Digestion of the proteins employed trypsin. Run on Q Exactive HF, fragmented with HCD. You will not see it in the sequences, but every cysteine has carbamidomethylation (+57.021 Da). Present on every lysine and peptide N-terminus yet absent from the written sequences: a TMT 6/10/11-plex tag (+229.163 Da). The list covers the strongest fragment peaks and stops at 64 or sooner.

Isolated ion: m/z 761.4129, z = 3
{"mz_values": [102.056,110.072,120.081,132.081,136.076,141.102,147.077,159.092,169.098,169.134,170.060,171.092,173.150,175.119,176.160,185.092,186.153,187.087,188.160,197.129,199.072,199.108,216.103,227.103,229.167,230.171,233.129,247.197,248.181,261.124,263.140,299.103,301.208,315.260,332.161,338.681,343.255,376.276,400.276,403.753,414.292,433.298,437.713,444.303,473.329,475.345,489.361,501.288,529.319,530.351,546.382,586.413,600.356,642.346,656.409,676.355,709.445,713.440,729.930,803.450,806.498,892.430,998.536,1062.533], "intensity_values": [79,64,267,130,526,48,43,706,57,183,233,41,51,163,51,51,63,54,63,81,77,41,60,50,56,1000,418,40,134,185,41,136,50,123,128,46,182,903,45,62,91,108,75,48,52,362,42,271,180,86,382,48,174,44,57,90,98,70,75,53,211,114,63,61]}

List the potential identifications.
{"LADM(ox)SELGVWEPYAVK": 0.99}

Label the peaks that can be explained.
102.056 [imm. E] | 136.076 [imm. Y] | 159.092 [imm. W] | 199.108 [int. EP-CO] | 227.103 [int. EP] | 230.171 [whole tag] | 233.129 [int. PY-CO] | 261.124 [int. PY] | 315.260 [a1] | 332.161 [int. PYA] | 343.255 [b1] | 376.276 [y1] | 403.753 [y5²⁺] | 414.292 [b2] | 475.345 [y2] | 529.319 [b3] | 546.382 [y3] | 676.355 [b4] | 709.445 [y4] | 806.498 [y5] | 892.430 [b6] | 998.536 [b8-CH4SO] | 1062.533 [b8]

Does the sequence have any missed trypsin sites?
Missed cleavages: none.